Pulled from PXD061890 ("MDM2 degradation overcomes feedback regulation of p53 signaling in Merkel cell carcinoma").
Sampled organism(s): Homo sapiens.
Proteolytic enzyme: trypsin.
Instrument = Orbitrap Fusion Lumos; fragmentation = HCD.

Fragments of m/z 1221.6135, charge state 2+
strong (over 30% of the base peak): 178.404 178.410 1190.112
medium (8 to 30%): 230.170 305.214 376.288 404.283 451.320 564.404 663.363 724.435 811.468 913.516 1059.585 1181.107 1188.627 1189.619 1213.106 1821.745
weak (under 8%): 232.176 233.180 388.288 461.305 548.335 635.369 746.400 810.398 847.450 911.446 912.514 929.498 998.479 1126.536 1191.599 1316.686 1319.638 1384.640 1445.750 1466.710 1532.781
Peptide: (+304.21)-VGSDM(+15.99)TSQQEFTSC(+57.02)LK(+304.21)
Match probability: 0.99
Precursor mass error: +2.5 ppm | Matched intensity: 40% | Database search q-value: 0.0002 | Protein match: Peroxisomal biogenesis factor 19 (PEX19, P40855)
Peak annotations: 451.320 is y1+, 404.283 is b1+, 663.363 is b4+, 376.288 is a1+, 811.468 is y4+, 305.214 is intact tag, 564.404 is y2+, 724.435 is y3+, 1059.585 is y6+, 1213.106 is precursor-NH3++, 1189.619 is precursor-CH4SO++, 1188.627 is y7+, 912.514 is y5+, 635.369 is a4+, 911.446 is b6+, 1319.638 is b10-CH4SO+, 1316.686 is y8+, 461.305 is b2+, 548.335 is b3+, 1126.536 is b8+, 847.450 is b6-CH4SO+, 998.479 is b7+, 1466.710 is b11-CH4SO+, 746.400 is b5-CH4SO+, 810.398 is b5+